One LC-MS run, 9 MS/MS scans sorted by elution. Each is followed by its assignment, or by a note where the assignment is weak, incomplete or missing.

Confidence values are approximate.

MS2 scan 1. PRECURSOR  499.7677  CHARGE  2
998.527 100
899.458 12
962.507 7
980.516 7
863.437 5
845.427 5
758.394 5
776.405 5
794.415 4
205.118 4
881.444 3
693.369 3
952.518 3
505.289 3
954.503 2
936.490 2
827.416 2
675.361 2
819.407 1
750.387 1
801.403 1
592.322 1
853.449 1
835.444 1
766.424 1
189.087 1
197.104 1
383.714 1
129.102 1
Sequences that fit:
* GRYKSTTSV (prob. 99%)
Error: +1.6 ppm; Observed mass: 997.521 Da; Order taken from the database: G1-K4
Assigned peaks:
205.118: y2
505.289: b4
592.322: b5
693.369: b6
794.415: b7
881.444: b8
197.104: b2-NH3
675.361: b6-H2O
776.405: b7-H2O
863.437: b8-H2O
766.424: a7
853.449: a8
998.527: p

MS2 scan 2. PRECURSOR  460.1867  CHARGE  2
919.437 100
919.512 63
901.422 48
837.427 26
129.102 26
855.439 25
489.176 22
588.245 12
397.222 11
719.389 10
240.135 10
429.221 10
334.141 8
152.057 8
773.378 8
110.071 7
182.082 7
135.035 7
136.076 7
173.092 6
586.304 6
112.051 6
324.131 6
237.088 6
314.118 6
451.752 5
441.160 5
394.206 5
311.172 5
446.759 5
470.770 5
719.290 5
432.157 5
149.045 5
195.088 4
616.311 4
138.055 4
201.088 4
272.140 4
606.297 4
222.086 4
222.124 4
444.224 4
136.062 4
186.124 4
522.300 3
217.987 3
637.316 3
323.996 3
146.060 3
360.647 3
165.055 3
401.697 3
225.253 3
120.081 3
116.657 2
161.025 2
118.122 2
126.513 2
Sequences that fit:
* EAMVGHEM[+15.9949] (prob. 90%)
Error: +1.4 ppm; Observed mass: 918.359 Da; Order taken from the database: E1-A2, H6-M8
Assigned peaks:
432.157: y3
489.176: y4
588.245: y5
719.290: y6
201.088: b2
314.118: b3-H2O
173.092: a2
110.071: immonium H

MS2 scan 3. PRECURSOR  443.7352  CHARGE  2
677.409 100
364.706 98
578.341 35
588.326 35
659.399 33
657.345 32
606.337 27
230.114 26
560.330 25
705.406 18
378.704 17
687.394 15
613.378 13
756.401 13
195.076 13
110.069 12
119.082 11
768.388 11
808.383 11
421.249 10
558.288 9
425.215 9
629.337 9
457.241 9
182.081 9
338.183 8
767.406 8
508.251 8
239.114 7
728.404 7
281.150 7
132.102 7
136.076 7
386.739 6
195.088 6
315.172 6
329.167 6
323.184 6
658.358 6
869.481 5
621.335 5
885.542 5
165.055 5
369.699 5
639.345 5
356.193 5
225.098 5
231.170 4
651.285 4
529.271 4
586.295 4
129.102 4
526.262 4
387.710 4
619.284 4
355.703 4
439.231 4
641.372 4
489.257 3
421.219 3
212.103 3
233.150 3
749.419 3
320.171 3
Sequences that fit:
* TQVTHSTL (prob. 99%)
Error: +0.3 ppm; Observed mass: 885.456 Da; Order taken from the database: T1-Q2, H5-S6
Assigned peaks:
132.102: y1
233.150: y2
457.241: y4
558.288: y5
230.114: b2
439.231: y4-H2O
639.345: y6-H2O
767.406: y7-H2O
768.388: y7-NH3
212.103: b2-H2O
110.069: immonium H

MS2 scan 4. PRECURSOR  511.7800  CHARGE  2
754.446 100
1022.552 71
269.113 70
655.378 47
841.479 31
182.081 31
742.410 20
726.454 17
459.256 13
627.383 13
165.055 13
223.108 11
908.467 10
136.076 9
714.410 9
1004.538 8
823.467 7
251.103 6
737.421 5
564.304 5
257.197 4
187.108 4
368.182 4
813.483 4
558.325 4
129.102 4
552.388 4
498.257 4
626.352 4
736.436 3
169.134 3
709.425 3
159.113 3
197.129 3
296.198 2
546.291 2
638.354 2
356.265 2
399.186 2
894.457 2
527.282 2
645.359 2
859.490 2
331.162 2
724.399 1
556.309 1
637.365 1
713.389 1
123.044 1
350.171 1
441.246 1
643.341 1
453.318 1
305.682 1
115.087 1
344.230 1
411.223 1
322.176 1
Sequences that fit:
* KKSDPVVSY (prob. 99%)
Error: +1.0 ppm; Observed mass: 1021.545 Da; Order taken from the database: none
Assigned peaks:
182.081: y1
269.113: y2
368.182: y3
564.304: y5
894.457: y8
257.197: b2
344.230: b3
459.256: b4
556.309: b5
655.378: b6
754.446: b7
841.479: b8
251.103: y2-H2O
350.171: y3-H2O
546.291: y5-H2O
441.246: b4-H2O
637.365: b6-H2O
638.354: b6-NH3
736.436: b7-H2O
737.421: b7-NH3
823.467: b8-H2O
627.383: a6
726.454: a7
813.483: a8
1022.552: p
159.113: VS-CO internal
169.134: PV-CO internal
187.108: VS internal
197.129: PV internal
296.198: PVV internal
331.162: KSD internal
399.186: SDPV internal
411.223: DPVV internal
136.076: immonium Y

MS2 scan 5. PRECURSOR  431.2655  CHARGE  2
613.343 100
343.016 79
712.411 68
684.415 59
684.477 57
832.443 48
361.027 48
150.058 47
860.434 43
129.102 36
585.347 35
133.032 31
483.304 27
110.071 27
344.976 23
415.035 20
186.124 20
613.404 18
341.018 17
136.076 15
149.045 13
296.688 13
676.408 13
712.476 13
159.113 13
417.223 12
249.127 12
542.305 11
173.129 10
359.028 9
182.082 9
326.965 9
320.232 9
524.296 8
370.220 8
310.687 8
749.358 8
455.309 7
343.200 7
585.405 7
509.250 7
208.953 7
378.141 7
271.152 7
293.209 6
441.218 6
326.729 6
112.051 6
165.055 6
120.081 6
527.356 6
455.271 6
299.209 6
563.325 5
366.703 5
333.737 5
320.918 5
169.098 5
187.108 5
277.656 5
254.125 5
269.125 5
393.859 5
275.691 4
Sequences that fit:
* GKIKSVVM (prob. 90%)
Error: +1.3 ppm; Observed mass: 860.516 Da; Order taken from the database: G1-K2, K4-V6
Assigned peaks:
150.058: y1
249.127: y2
563.325: y5
676.408: y6
186.124: b2
299.209: b3
613.404: b6
712.476: b7
169.098: b2-NH3
684.477: a7

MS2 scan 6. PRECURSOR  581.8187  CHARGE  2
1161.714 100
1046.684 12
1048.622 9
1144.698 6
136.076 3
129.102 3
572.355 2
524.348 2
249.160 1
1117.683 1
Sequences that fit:
* [-17.0265]-QKMIQQIKY (prob. 60%)
Observed mass: 1161.623 Da
Assigned peaks:
136.076: immonium Y

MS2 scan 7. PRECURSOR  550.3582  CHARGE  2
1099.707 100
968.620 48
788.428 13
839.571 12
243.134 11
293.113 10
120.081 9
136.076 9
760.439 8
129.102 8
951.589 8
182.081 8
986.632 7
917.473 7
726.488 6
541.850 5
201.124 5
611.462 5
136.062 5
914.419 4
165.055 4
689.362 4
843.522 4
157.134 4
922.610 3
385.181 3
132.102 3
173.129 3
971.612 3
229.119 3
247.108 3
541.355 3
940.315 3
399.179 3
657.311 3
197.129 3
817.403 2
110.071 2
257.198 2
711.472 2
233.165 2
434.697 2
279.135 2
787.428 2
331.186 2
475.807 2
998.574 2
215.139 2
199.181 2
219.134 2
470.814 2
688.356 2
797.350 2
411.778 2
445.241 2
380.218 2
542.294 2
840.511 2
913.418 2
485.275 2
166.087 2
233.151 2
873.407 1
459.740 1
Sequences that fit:
* KKKLLDLEL (prob. 99%)
Error: +0.5 ppm; Observed mass: 1098.702 Da; Order taken from the database: K3-L5
Assigned peaks:
132.102: y1
843.522: y7
971.612: y8
257.198: b2
611.462: b5
726.488: b6
839.571: b7
968.620: b8
243.134: y2-H2O
411.778: b7-NH3^2+
951.589: b8-NH3
475.807: b8-H2O^2+
541.355: p-H2O^2+
541.850: p-NH3^2+
1099.707: p

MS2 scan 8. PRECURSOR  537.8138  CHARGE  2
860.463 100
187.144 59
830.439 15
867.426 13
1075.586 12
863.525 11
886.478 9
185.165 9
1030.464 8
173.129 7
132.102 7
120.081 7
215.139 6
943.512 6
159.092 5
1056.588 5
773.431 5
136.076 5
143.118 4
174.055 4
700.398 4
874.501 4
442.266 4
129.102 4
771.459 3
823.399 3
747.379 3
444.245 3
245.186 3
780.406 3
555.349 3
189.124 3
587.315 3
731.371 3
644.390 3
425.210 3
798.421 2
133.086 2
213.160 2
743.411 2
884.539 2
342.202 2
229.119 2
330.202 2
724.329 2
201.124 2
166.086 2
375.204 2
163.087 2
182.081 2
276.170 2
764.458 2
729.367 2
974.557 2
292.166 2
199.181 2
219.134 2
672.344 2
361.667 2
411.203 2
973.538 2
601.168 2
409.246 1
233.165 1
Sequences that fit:
* SLKDLWSLL (prob. 90%)
Error: +0.9 ppm; Observed mass: 1073.613 Da; Order taken from the database: S1-L2, K3-D4, L5-W6
Assigned peaks:
132.102: y1
245.186: y2
874.501: y7
201.124: b2
444.245: b4
743.411: b6
830.439: b7
943.512: b8
173.129: a2
159.092: immonium W
Likely also present: TLSERLWGL, 2+, precursor 537.80. Ions: y2 189.124, b2 215.139, y3 375.204, b5 587.315, y5 644.390, b6 700.398, y6 773.431, y7 860.463, b7 886.478

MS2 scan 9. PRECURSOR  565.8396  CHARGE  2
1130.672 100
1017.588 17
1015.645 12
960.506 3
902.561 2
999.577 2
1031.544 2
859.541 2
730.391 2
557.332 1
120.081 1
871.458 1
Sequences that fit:
* DRMTLLLRL (prob. 90%)
Error: +0.4 ppm; Observed mass: 1129.665 Da; Order taken from the database: M3-L6, L7-R8
Assigned peaks:
859.541: y7
1015.645: y8
730.391: b6
999.577: b8
557.332: p-NH3^2+
1130.672: p

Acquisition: Species: Homo sapiens. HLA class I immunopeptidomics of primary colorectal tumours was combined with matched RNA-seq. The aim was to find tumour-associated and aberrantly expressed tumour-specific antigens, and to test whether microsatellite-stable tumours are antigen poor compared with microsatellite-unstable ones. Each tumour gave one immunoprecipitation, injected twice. Sample conditions: material: primary tumor tissue (colon); clinical group: colorectal adenocarcinoma; extract: HLA class I peptides (W6/32 immunoprecipitation). The peptides were analyzed without enzymatic digestion. MS instrument: Orbitrap Ascend.